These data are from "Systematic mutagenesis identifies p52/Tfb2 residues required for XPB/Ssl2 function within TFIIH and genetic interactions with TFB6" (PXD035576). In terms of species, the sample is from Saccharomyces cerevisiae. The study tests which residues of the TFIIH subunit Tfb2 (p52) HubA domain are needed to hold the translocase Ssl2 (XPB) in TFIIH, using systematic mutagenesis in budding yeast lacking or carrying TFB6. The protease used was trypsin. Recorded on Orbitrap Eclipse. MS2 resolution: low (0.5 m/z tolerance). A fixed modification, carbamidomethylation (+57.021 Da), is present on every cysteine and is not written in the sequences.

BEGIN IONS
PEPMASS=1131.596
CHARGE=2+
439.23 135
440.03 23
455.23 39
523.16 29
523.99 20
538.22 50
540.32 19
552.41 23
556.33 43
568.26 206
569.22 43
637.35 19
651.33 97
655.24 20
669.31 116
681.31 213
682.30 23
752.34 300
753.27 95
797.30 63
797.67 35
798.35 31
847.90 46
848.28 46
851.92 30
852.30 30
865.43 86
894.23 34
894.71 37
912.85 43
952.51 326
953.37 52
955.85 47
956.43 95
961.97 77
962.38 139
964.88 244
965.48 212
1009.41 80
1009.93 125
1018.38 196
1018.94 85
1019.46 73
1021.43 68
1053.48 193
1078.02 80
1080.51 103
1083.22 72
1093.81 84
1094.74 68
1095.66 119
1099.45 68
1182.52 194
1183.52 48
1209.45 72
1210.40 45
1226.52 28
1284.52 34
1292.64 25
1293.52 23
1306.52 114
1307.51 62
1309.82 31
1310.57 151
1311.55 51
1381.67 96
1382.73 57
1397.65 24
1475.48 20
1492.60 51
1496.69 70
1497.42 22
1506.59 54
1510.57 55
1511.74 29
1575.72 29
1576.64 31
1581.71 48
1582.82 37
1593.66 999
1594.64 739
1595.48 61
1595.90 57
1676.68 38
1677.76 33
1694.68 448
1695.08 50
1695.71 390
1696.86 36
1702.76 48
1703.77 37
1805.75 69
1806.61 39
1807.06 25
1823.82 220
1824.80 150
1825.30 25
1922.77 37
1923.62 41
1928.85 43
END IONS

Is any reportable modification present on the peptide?
No, there is none to report.

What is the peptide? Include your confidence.
LILVETPDAQETSLALETYR, probability 0.99

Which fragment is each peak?
439.23: b(4) or y(3)
540.32: a(5)
568.26: b(5) or y(4)
651.33: b(6)-H2O
669.31: b(6)
681.31: y(5)
682.30: y(5) iso1
752.34: y(6)
753.27: y(6) iso1
797.30: y(14)++
865.43: y(7)
952.51: y(8) or b(9)
962.38: y(17)++
1009.41: y(18)-H2O++
1018.38: y(18)++
1053.48: y(9)
1080.51: b(10)
1182.52: y(10)
1183.52: y(10) iso1
1209.45: b(11)
1210.40: b(11) iso1
1310.57: y(11) or b(12)
1381.67: y(12)
1382.73: y(12) iso1
1397.65: b(13)
1496.69: y(13)
1575.72: y(14)-H2O
1576.64: y(14)-NH3
1581.71: b(15)
1582.82: b(15) iso1
1593.66: y(14)
1594.64: y(14) iso1
1676.68: y(15)-H2O
1694.68: y(15)
1805.75: y(16)-H2O
1806.61: y(16)-H2O iso1
1823.82: y(16)
1824.80: y(16) iso1
1922.77: y(17)
1923.62: y(17) iso1

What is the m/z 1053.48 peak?
The peak at m/z 1053.48 belongs to y(9), i.e. the last 9 residues (TSLALETYR), charge 1+.

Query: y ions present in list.
y5, y6, y7, y9, y10, y12, y13, y14, y15, y16, y17 and y18.

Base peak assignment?
m/z 1593.66 corresponds to y(14), i.e. the last 14 residues (PDAQETSLALETYR), charge 1+.

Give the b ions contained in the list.
b6, b10, b11, b13 and b15.